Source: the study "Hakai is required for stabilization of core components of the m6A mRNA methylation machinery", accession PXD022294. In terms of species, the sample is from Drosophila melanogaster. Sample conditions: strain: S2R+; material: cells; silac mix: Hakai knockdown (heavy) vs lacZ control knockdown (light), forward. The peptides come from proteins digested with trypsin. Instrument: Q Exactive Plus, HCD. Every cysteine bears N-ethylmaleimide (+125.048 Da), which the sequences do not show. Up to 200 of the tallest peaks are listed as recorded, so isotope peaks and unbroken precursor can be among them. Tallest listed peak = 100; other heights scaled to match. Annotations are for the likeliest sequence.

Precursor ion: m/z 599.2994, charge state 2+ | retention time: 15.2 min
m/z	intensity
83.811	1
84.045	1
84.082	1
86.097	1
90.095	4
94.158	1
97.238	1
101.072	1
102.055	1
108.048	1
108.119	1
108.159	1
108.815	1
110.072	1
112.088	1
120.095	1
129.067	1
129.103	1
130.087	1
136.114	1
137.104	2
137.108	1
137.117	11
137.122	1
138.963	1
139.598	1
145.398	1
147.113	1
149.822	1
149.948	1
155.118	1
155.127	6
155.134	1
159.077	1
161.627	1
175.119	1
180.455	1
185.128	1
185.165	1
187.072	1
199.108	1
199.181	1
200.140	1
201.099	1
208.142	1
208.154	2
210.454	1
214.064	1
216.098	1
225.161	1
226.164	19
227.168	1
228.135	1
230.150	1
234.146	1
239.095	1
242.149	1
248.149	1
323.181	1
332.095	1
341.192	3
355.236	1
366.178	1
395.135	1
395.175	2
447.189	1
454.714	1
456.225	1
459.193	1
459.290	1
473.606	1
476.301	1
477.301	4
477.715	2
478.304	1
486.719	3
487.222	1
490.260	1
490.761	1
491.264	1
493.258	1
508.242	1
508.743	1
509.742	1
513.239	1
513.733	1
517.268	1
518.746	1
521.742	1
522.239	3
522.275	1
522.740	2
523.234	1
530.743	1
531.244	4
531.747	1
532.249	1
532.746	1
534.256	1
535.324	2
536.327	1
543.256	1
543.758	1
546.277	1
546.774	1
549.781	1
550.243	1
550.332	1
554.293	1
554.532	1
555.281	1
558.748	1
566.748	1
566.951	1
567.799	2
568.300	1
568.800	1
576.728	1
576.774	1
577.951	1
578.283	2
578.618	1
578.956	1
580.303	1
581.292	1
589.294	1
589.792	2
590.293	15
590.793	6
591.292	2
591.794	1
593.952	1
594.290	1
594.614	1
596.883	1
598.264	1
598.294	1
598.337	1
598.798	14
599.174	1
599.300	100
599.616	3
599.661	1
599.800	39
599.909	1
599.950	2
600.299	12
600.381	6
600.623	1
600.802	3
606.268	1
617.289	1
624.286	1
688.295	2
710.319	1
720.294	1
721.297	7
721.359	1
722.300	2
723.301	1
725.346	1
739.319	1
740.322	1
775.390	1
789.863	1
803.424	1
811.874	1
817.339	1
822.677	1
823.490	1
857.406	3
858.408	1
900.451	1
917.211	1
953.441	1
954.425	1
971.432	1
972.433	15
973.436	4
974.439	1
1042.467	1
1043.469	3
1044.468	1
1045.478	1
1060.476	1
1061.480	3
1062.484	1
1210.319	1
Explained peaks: 155.13 y1 +K(+8.01) | 226.16 y2 +A | 341.19 y3 +D | 477.30 y4 +K(+8.01) | 803.42 y7 +PND | 395.18 b2 +CR(+10.01) | 606.27 b4 +PN | 721.30 b5 +D | 857.41 b6 +K(+8.01) | 972.43 b7 +D | 486.72 b7^2 | 1043.47 b8 +A | 522.24 b8^2 | 137.12 y1-18 | 208.15 y2-18 | 323.18 y3-18 | 459.29 y4-18 | 230.15 y4-18^2 | 954.43 b7-18 | 477.72 b7-18^2 | 590.29 precursor-18^2 | 599.30 precursor^2 | 159.08 int. DA-28 | 187.07 int. DA | 227.17 y2 M+1 | 478.30 y4 M+1 | 487.22 b7^2 M+1 | 522.74 b8^2 M+1 | 590.79 precursor-18^2 M+1 | 591.29 precursor-18^2 M+2 | 591.79 precursor-18^2 M+3 | 599.80 precursor^2 M+1 | 600.30 precursor^2 M+2 | 600.80 precursor^2 M+3 | 722.30 b5 M+1 | 723.30 b5 M+2 | 858.41 b6 M+1 | 973.44 b7 M+1 | 974.44 b7 M+2 | 1044.47 b8 M+1 | 1045.48 b8 M+2
Hits:
1. CR(+10.01)PNDK(+8.01)DAK(+8.01) | confident, 99%
Mods: a heavy SILAC label on R2, a heavy SILAC label on K6 and a heavy SILAC label on K9
Molecular formula: C29[13C]18H78N8[15N]8O17S
Calculated mass: 1196.5818 Da
Intensity explained: 73%
Bonds covered: 6 of 8
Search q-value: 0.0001
Species: Drosophila melanogaster
Neutral mass: 1196.584 Da